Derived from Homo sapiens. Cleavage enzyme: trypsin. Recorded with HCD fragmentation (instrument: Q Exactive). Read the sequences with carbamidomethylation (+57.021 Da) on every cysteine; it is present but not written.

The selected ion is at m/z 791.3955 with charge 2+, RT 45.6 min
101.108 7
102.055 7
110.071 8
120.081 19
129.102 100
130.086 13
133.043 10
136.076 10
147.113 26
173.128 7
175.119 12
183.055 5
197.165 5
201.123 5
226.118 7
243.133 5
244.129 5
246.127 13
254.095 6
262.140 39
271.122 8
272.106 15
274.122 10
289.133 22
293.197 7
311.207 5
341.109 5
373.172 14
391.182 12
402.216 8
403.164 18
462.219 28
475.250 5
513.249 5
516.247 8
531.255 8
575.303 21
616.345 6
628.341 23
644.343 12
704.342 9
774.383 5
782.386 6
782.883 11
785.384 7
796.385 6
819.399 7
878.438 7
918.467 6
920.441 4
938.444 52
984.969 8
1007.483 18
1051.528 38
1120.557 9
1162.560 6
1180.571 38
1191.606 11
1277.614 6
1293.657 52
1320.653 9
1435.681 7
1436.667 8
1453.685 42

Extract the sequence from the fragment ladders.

Neutral precursor mass: 1580.776 Da, from m/z 791.3955 at charge 2+.

y series | from C-terminus | start H2O + H+ (19.018):
y1 147.113: +128.095 = K
y2 262.140: +115.027 = D
y3 391.182: +129.042 = E
y4 462.219: +71.037 = A
y5 575.303: +113.084 = L/I
y6 704.342: +129.039 = E
y8 938.444: +234.102 = possibly A + Y, or F + S, or H + P
y9 1051.528: +113.084 = L/I
y10 1180.571: +129.043 = E
y11 1293.657: +113.086 = L/I
y12 1453.685: +160.028 = C(+57.02)
Remaining mass between the last y ion and MH+: 128.10 = K

With a proton (1.007) as the starting point, the b ladder from the N-terminus reads:
b2 289.133: +288.126 = possibly C(+57.02) + K
b3 402.216: +113.083 = L/I
b4 531.255: +129.039 = E
b5 644.343: +113.088 = L/I
b7 878.438: +234.095 = possibly A + Y, or F + S, or H + P
b8 1007.483: +129.045 = E
b10 1191.606: +184.123 = possibly A + L/I
b11 1320.653: +129.047 = E
b12 1435.681: +115.028 = D
From the final b ion to the full peptide (MH+, water subtracted): 128.09 = K

Combined: KCLEL{234.095}ELAEDK. These steps give only the mass of each gap. Each L may be isoleucine.

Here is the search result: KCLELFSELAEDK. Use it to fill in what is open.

FS accounts for the 234.095 gap (calc. 234.100).
Its calculated mass is 1580.776 Da, and the precursor gives 1580.776.

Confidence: firm, 99%
What each peak is: 101.108 [a(1)+]; 102.055 [immonium E]; 120.081 [immonium F]; 129.102 [y(1)-H2O+]; 130.086 [y(1)-NH3+]; 133.043 [immonium C(cam)]; 147.113 [y(1)+]; 243.133 [int. LE]; 244.129 [y(2)-H2O+]; 246.127 [int. CL-CO]; 262.140 [y(2)+]; 271.122 [b(2)-H2O+]; 272.106 [b(2)-NH3+]; 274.122 [int. CL]; 289.133 [b(2)+]; 373.172 [y(3)-H2O+]; 391.182 [y(3)+]; 402.216 [b(3)+]; 403.164 [int. CLE]; 462.219 [y(4)+]; 513.249 [b(4)-H2O+]; 516.247 [int. CLEL]; 531.255 [b(4)+]; 575.303 [y(5)+]; 616.345 [a(5)+]; 644.343 [b(5)+]; 704.342 [y(6)+]; 774.383 [b(6)-NH3+]; 782.386 [precursor-H2O++]; 782.883 [precursor-NH3++]; 878.438 [b(7)+]; 920.441 [y(8)-H2O+]; 938.444 [y(8)+]; 1007.483 [b(8)+]; 1051.528 [y(9)+]; 1162.560 [y(10)-H2O+]; 1180.571 [y(10)+]; 1191.606 [b(10)+]; 1293.657 [y(11)+]; 1320.653 [b(11)+]; 1435.681 [b(12)+]; 1436.667 [y(12)-NH3+]; 1453.685 [y(12)+]